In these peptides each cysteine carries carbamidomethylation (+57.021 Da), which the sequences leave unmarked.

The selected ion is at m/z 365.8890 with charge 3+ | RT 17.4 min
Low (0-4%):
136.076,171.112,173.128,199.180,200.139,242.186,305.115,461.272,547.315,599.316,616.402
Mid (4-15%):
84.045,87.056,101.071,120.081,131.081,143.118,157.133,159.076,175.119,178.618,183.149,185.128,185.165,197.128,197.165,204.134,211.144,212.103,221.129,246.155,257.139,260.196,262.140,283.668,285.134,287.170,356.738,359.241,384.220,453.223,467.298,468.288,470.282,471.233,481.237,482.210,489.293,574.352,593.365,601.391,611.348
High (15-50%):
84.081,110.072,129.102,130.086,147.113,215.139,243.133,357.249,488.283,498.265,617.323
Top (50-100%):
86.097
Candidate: KASPNLQPLK, 0.99
Mods: none
Elemental formula: C49H86N14O14
Mass error: +0.3 ppm
Bonds covered: 8 of 9
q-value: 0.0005
Organism: Psylliodes chrysocephalus
What each peak is: imm. Q-NH3 = 84.045, imm. K-NH3 = 84.081, imm. L/I = 86.097, imm. N = 87.056, imm. Q = 101.071, y1-H2O = 129.102, y1-NH3 = 130.086, y1 = 147.113, b2 = 200.139, y2-H2O = 242.186, y2 = 260.196, b3 = 287.170, y3 = 357.249, b4 = 384.220, y4-H2O = 467.298, b5-NH3 = 481.237, b5 = 498.265, b6 = 611.348

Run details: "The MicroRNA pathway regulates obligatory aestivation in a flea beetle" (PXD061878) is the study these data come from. Taxonomy: Psylliodes chrysocephalus. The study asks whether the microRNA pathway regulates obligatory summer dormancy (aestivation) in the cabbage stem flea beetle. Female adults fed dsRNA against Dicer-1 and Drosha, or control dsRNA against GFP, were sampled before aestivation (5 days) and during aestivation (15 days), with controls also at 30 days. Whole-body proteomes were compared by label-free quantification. Recorded for this sample: material: whole body, adult females (pool of 4). Peptides were generated by digestion with trypsin. Instrument = Q Exactive; fragmentation = HCD.